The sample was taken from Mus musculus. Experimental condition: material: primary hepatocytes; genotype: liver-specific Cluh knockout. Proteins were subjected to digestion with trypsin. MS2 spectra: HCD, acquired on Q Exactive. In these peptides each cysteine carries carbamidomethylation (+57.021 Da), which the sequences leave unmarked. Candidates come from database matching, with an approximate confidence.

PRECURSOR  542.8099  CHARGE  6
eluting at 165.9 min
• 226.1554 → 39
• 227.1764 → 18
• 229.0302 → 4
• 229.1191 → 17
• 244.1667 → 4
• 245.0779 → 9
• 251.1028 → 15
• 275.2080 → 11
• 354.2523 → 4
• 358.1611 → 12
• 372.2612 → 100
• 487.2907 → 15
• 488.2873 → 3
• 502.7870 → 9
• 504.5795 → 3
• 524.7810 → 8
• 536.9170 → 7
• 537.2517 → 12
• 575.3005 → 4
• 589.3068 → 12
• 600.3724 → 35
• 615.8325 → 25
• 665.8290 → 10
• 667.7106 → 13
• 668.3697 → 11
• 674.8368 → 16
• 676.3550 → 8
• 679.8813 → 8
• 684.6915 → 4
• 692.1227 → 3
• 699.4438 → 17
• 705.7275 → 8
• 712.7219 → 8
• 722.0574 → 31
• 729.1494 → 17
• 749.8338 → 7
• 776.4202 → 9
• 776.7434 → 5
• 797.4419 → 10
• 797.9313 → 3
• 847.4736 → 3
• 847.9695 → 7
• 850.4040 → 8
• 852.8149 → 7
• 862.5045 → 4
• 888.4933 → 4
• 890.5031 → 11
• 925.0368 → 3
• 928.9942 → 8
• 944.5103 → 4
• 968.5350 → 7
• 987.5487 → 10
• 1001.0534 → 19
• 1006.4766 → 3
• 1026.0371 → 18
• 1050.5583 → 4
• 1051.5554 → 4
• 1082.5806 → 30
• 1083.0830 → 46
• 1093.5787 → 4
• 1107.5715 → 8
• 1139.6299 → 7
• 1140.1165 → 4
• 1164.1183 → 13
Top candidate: IILDELVQRGHEVTVLRPSAYYVLDPKK (prob. 0.90)
PTMs: none; Formula: C149H243N39O42; Precursor error: +2.4 ppm; Precursor neutral mass: 3250.816 Da
Peak identities: 227.1764: b2, 275.2080: y2, 354.2523: y3-H2O, 358.1611: internal LDE, 372.2612: y3, 487.2907: y4, 600.3724: y5, 699.4438: y6, 705.7275: y18+++, 797.4419: b21+++, 862.5045: y7, 925.0368: y16++